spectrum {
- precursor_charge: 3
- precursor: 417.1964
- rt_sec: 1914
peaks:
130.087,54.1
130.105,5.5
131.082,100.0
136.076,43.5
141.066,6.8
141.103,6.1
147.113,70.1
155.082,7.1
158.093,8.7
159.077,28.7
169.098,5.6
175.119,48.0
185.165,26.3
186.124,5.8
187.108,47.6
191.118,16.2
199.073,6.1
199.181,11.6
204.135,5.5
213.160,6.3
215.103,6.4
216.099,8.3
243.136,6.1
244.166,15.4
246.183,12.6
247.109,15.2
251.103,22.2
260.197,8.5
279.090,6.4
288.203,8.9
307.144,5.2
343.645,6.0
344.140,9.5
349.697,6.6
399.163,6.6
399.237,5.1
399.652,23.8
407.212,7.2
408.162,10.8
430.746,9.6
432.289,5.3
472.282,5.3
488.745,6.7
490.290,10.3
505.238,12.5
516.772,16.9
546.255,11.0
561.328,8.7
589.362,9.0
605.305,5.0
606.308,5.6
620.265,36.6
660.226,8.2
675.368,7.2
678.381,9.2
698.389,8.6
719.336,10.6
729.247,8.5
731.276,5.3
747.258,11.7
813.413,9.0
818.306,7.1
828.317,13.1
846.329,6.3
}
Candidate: SADYDHESVVK (prob. 0.99)
PTMs: none
Share of listed intensity explained: 46%
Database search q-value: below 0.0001
Stretches of unproven order: S1-A2, S8-V9
Labelled peaks: 130.087 (y1-NH3+) | 131.082 (a2+) | 136.076 (Y immonium) | 141.066 (b2-H2O+) | 147.113 (y1+) | 159.077 (b2+) | 169.098 (int(SV-H2O)) | 187.108 (int(SV)) | 246.183 (y2+) | 349.697 (y6++) | 407.212 (y7++) | 432.289 (y4+) | 488.745 (y8++) | 546.255 (y9++) | 561.328 (y5+) | 698.389 (y6+) | 813.413 (y7+) | 818.306 (b7+)

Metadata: organism=Bombyx mori. Recorded for this sample: material: whole animal; time: pupa, day 3 post-pupation; stage: pupa. Enzyme used for proteolysis: trypsin. Tandem mass spectra were obtained on Orbitrap Exploris 480 by means of HCD fragmentation.